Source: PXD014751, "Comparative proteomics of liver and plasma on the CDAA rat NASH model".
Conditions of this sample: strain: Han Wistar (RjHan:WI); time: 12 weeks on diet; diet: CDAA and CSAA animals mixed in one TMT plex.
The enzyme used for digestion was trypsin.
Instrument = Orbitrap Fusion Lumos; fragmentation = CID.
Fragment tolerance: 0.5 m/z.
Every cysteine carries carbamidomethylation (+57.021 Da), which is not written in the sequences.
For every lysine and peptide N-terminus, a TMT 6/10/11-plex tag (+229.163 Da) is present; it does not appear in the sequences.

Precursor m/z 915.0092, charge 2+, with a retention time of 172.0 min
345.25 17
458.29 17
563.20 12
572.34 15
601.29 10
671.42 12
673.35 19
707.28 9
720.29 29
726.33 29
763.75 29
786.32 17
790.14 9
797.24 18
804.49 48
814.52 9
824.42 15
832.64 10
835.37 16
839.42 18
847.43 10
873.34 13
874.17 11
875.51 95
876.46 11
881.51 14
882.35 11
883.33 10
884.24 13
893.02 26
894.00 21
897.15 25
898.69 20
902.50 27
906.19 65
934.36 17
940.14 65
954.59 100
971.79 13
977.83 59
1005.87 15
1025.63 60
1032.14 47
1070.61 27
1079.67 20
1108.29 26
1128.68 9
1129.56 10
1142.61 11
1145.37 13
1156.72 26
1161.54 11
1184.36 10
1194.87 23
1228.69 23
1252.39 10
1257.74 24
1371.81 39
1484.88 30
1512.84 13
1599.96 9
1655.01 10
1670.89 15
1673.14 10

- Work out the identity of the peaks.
  954.59 (y9) | 1025.63 (y10 +A) | 1156.72 (y11 +M) | 1257.74 (y12 +T) | 1371.81 (y13 +N) | 1484.88 (y14 +L) | 458.29 (b2 +DL) | 572.34 (b3 +N) | 673.35 (b4 +T) | 804.49 (b5 +M) | 875.51 (b6 +A) | 1142.61 (b9 +PGL) | 1655.01 (b14) | 847.43 (a6) | 345.25 (y3 or b1) | 906.19 (parent-H2O(2+)) | 876.46 (b6 isotope)

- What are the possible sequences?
  DLNTMAPGLTIQAVR
Est. probability: 0.99

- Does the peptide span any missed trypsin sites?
  None.